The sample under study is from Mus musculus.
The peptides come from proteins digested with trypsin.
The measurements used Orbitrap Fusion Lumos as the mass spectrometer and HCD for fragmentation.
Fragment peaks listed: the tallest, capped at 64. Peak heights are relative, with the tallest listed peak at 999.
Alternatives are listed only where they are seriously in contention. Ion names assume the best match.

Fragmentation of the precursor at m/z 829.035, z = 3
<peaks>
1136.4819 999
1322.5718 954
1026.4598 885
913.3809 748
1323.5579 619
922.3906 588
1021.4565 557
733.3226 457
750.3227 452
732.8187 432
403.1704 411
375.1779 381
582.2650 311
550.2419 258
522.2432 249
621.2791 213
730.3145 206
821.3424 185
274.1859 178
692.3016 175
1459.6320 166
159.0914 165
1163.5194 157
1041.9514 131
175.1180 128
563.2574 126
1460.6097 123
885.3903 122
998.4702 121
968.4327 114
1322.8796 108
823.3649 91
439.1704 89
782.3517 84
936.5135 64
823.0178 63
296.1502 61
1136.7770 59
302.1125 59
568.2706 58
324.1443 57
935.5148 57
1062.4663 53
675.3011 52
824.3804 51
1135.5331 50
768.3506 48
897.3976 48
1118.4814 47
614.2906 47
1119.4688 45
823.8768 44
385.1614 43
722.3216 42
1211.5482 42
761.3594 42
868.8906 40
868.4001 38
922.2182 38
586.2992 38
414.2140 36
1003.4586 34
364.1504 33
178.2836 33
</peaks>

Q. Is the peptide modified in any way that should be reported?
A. Yes, the peptide carries cyclisation to pyroglutamate on the N-terminus and carbamidomethylation on C17.

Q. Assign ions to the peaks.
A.
- y9+, 1136.4819
- y10+, 1322.5718
- b9+, 1026.4598
- b8+, 913.3809
- y7+, 922.3906
- y8+, 1021.4565
- b12++ 13C, 733.3226
- b7+, 750.3227
- b12++, 732.8187
- b4+, 403.1704
- a4+, 375.1779
- b10++, 582.2650
- b5+, 550.2419
- a5+, 522.2432
- b6+, 621.2791
- y11++, 730.3145
- y6+, 821.3424
- y2+, 274.1859
- y5+, 692.3016
- y11+, 1459.6320
- W immonium, 159.0914
- b10+, 1163.5194
- y1+, 175.1180
- y4+, 563.2574
- a8+, 885.3903
- a9+, 998.4702
- y15++, 968.4327
- prec-NH3+++, 823.3649
- internal-HWD, 439.1704
- b13++, 782.3517
- prec-H2O+++, 823.0178
- internal-HW-CO, 296.1502
- internal-WD, 302.1125
- internal-HW, 324.1443
- b11++, 675.3011
- b14-H2O++ 13C, 824.3804
- a10+, 1135.5331
- b15++, 897.3976
- y9-H2O+, 1118.4814
- y9-NH3+, 1119.4688
- b14-H2O++, 823.8768
- b4-H2O+, 385.1614
- a7+, 722.3216
- y13++, 868.4001
- internal-YLH, 414.2140
- y8-H2O+, 1003.4586
- internal-AEY, 364.1504

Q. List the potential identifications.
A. [Gln->pyro-Glu]-QGPHFAEYLHWDVTEEC[Carbamidomethyl]EVR
How sure: confident

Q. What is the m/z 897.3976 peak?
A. The peak at m/z 897.3976 comes from b15++, that is, the first 15 residues (QGPHFAEYLHWDVTE), charge 2+.